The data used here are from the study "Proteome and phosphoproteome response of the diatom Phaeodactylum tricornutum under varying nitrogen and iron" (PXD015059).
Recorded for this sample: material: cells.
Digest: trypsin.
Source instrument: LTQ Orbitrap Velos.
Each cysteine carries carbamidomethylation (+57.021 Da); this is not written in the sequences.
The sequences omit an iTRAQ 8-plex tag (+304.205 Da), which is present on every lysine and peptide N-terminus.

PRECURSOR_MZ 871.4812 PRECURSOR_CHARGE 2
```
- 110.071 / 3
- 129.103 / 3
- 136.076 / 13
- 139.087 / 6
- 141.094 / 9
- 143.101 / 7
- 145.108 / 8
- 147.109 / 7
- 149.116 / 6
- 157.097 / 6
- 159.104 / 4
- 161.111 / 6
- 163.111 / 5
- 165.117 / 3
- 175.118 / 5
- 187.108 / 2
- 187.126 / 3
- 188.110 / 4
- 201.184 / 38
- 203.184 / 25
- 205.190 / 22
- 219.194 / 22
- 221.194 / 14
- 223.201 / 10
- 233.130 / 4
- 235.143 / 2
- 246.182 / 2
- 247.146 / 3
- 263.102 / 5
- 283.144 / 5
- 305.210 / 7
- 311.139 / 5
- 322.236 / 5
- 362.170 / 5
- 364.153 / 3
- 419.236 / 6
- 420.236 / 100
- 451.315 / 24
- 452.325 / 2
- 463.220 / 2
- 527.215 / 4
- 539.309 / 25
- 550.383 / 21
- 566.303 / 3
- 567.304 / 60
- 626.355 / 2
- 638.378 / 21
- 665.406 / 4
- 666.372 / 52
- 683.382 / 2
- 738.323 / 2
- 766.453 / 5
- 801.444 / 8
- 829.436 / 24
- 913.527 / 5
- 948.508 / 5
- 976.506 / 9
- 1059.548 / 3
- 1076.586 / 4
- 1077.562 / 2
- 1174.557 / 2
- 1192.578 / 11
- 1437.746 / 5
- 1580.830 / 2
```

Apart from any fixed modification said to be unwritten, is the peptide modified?
No, none to report.

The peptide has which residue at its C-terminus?
Residue: lysine (K).

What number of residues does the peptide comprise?
Peptide length = 9 residues.

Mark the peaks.
451.315: y1
550.383: y2
665.406: y3
766.453: y4
913.527: y5
1076.586: y6
420.236: b1
567.304: b2
666.372: b3
829.436: b4
976.506: b5
1077.562: b6
1192.578: b7
1059.548: b6-H2O
1174.557: b7-H2O
539.309: a2
638.378: a3
801.444: a4
948.508: a5
283.144: internal YF-CO
311.139: internal YF
136.076: immonium Y
305.210: intact tag

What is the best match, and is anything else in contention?
- DFVYFTDVK (prob. 0.99)

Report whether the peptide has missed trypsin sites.
No.

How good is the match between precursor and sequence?
-4.0 ppm, based on a calculated m/z of 871.4847.

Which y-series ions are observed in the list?
y1, y2, y3, y4, y5 and y6.

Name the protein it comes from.
GUN4-like domain-containing protein (PTTT1_LOCUS35405, A0A8J9TSA2), residues 3 to 11.